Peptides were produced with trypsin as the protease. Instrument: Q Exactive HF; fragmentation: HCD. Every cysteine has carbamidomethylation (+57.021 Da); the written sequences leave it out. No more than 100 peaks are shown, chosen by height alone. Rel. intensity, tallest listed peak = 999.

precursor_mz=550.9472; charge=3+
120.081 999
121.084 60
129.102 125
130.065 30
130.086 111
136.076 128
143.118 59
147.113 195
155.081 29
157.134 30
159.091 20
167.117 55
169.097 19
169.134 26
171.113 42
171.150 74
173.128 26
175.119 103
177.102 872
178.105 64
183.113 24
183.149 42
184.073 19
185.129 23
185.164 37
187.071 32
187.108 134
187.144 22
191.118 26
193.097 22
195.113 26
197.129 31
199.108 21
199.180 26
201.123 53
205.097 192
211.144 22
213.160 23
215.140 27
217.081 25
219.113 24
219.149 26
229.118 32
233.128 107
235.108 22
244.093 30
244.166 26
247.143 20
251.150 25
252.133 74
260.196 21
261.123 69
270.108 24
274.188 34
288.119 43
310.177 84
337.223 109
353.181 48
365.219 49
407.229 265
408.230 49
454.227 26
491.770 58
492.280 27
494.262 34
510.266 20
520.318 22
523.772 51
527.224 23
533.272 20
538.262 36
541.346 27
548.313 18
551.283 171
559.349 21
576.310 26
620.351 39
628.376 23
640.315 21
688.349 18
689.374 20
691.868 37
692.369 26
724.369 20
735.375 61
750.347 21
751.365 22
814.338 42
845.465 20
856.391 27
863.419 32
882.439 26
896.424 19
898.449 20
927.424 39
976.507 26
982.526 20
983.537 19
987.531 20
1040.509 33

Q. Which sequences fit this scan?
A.
- GFADTLHM[Oxidation]ELLPYK - very high

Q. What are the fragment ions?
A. imm(F) at 120.081; imm(F) iso1 at 121.084; y1-H2O at 129.102; y1-NH3 at 130.086; imm(Y) at 136.076; y1 at 147.113; a2 at 177.102; a2 iso1 at 178.105; internal-LP-CO at 183.149; internal-AD at 187.071; internal-TL-CO at 187.144; internal-FA-CO at 191.118; internal-TL-H2O at 197.129; b2 at 205.097; internal-LP at 211.144; internal-TL at 215.140; internal-DT at 217.081; internal-FA at 219.113; internal-PY-CO at 233.128; internal-LH at 251.150; internal-PY at 261.123; internal-ADT-H2O at 270.108; internal-ADT at 288.119; y2 at 310.177; y3 at 407.229; y3 iso1 at 408.230; y8-CH4SO(2+) at 491.770; y4 at 520.318; y8(2+) at 523.772; y11(2+) at 688.349